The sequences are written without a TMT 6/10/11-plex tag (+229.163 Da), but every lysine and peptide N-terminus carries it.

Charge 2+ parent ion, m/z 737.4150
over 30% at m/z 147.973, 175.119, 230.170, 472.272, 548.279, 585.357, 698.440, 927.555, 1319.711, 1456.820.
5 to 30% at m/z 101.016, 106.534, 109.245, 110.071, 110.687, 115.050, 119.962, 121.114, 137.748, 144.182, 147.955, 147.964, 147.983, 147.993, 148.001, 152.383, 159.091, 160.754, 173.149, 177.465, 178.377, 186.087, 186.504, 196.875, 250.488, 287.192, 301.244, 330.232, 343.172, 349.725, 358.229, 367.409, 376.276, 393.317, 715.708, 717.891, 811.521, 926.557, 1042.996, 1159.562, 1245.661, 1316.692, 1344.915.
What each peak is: 175.119 is y1 +R, 548.279 is y5, 287.192 is b1 +G, 358.229 is b2 +A, 472.272 is b3 +N, 585.357 is b4 +L, 698.440 is b5 +L, 811.521 is b6 +I, 926.557 is b7 +D, 343.172 is y3-NH3, 330.232 is a2, 230.170 is cleaved tag
Best hit: GANLLIDSTGQR
Probability: 0.99
Precursor mass error: +0.3 ppm; Matched intensity: 41%; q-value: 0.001; Source protein: Mitogen-activated protein kinase kinase kinase 1 (MAP3K1, A0A8C0N237); Location: 1367-1378

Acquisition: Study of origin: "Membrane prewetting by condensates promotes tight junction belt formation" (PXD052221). The specimen is from Canis lupus familiaris. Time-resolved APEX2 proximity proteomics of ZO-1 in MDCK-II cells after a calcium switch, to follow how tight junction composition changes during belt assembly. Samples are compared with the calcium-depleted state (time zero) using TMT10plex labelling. Sample conditions: strain: MDCK-II. The protease used was trypsin. Spectra from Orbitrap Fusion Lumos.